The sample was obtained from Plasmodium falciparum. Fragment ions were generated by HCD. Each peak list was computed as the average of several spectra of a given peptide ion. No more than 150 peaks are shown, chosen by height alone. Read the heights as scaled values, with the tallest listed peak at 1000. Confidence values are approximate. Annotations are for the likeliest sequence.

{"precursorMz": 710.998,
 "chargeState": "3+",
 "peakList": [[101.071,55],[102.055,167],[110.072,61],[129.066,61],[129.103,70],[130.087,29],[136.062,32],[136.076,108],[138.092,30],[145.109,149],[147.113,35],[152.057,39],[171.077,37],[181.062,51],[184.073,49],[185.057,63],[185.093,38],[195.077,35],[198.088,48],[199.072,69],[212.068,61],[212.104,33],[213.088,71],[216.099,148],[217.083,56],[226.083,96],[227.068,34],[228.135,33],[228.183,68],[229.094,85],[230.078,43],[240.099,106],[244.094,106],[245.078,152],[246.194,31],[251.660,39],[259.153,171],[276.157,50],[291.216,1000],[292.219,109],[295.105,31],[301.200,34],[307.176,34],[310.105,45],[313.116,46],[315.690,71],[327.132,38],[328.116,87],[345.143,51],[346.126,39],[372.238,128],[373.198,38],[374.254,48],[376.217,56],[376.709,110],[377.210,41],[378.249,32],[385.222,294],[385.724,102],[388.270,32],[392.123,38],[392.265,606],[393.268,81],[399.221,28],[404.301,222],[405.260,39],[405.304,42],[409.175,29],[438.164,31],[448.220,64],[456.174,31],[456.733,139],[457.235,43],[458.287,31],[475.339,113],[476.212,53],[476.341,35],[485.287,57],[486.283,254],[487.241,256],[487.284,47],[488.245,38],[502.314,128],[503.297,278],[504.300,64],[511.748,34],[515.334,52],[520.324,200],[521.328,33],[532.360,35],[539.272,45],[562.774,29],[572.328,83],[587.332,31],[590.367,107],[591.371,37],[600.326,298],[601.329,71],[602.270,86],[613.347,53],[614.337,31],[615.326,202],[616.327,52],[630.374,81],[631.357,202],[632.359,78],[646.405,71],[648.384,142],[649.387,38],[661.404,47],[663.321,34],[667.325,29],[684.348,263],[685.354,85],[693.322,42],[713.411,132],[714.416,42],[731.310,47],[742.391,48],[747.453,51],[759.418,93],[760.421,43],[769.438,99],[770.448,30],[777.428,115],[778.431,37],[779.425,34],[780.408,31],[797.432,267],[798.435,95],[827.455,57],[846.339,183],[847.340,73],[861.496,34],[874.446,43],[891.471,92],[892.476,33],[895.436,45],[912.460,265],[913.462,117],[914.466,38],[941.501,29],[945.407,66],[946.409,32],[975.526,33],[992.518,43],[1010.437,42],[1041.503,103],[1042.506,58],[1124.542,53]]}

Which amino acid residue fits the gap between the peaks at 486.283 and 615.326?
Observed 129.043, residue mass 129.043, matched to glutamate (E).

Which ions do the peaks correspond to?
291.216  y1
392.265  y2
520.324  y3
648.384  y4
777.428  y5
891.471  y6
992.518  y7
259.153  b1
372.238  b2
486.283  b3
615.326  b4
1010.437  b7
374.254  y2-H2O
502.314  y3-H2O
503.297  y3-NH3
251.660  y3-H2O^2
630.374  y4-H2O
631.357  y4-NH3
315.690  y4-H2O^2
759.418  y5-H2O
874.446  y6-NH3
684.348  b5-H3PO4
797.432  b6-H3PO4
912.460  b7-H3PO4
1041.503  b8-H3PO4
458.287  a3
587.332  a4
198.088  internal TN-H2O
216.099  internal TN
217.083  internal DE-CO
226.083  internal NE-H2O
227.068  internal DE-H2O
228.135  internal LN
244.094  internal NE
245.078  internal DE
327.132  internal ETN-H2O
328.116  internal DET-H2O
345.143  internal ETN
346.126  internal DET
101.071  immonium Q
102.055  immonium E
145.109  cleaved tag
292.219  y1+i
393.268  y2+i
487.284  b3+i
504.300  y3-NH3+i
521.328  y3+i
616.327  b4+i
632.359  y4-NH3+i
649.387  y4+i
685.354  b5-H3PO4+i
760.421  y5-H2O+i
778.431  y5+i
779.425  y5+2i
798.435  b6-H3PO4+i
892.476  y6+i
913.462  b7-H3PO4+i
914.466  b7-H3PO4+2i
1042.506  b8-H3PO4+i

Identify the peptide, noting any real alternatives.
(+144.10)-NLNES(+79.97)IDETNEQQTK(+144.10)
Reliability: confident
Other contenders: nothing close

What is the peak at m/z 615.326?
m/z 615.326 is due to b4, that is, the first 4 residues (NLNE), charge 1+.